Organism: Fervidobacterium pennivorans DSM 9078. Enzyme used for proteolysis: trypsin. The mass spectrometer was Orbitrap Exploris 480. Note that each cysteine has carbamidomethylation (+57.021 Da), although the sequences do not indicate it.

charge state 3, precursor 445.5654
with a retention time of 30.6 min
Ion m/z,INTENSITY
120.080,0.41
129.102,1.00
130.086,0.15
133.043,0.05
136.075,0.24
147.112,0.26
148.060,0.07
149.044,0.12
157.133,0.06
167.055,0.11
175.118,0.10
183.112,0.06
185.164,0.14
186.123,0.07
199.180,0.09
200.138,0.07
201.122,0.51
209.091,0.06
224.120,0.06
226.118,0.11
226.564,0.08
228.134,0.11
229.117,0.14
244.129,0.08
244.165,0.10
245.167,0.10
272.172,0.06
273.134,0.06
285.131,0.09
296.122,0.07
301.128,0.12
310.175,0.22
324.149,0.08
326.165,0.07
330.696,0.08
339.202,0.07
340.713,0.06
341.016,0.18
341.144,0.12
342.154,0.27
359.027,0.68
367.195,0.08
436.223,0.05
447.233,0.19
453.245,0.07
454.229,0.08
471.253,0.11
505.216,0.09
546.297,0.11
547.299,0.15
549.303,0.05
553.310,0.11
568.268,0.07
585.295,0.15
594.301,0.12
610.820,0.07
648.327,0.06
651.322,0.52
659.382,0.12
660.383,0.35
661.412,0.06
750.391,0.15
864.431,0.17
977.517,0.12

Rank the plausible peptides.
1. NDKLNVGFHYK (prob. 99%)

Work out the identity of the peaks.
mz,ion
120.080,imm F
129.102,y1-H2O
130.086,y1-NH3
136.075,imm Y
147.112,y1
224.120,y3++
310.175,y2
326.165,y5++
341.144,b3-NH3
342.154,internal GFH
447.233,y3
453.245,b4-H2O
454.229,b4-NH3
471.253,b4
505.216,internal GFHY
553.310,y9++
568.268,b5-NH3
585.295,b5
594.301,y4
610.820,y10++
651.322,y5
750.391,y6
864.431,y7
977.517,y8

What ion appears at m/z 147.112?
The ion observed at m/z 147.112 is y1. It represents the last residue (K), charge 1+.

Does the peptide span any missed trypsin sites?
Uncut after K3; total 1.

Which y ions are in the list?
y1, y2, y3, y4, y5, y6, y7, y8, y9 and y10.

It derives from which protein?
1,4-alpha-glucan branching enzyme (Ferpe_1453, H9UDC9), residues 449 to 459.